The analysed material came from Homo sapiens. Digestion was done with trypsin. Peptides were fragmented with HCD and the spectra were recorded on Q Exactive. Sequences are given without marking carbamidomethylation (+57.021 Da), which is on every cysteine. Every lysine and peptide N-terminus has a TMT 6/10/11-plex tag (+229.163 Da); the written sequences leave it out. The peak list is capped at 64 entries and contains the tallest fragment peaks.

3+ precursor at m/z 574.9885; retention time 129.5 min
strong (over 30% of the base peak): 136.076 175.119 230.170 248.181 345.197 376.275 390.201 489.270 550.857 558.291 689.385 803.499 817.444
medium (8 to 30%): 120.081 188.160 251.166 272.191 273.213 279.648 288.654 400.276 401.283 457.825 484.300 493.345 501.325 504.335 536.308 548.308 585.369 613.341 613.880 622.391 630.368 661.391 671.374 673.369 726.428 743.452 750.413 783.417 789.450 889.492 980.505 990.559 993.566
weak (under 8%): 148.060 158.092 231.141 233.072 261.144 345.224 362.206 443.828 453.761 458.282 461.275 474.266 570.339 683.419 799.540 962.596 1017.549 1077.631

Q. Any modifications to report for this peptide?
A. Modifications to report: none.

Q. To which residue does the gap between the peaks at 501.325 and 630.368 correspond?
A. Observed 129.043, residue mass 129.043, matched to glutamate (E).

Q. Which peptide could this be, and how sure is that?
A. CVSIQYLEAVRR (0.99)

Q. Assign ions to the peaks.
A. [(136.076, "immonium Y"), (158.092, "y1-NH3"), (175.119, "y1"), (230.170, "whole tag"), (251.166, "y4^2+"), (362.206, "a1"), (390.201, "b1"), (453.761, "y7^2+"), (461.275, "a2"), (484.300, "y4-NH3"), (489.270, "b2"), (501.325, "y4"), (548.308, "a3"), (558.291, "b3-H2O"), (613.341, "y5-NH3"), (630.368, "y5"), (661.391, "a4"), (671.374, "b4-H2O"), (689.385, "b4"), (726.428, "y6-NH3"), (743.452, "y6"), (789.450, "a5"), (817.444, "b5"), (889.492, "y7-NH3"), (980.505, "b6"), (1017.549, "y8-NH3")]

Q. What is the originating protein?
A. Aminoacylase-1 (ACY1, Q03154), residues 116 to 127.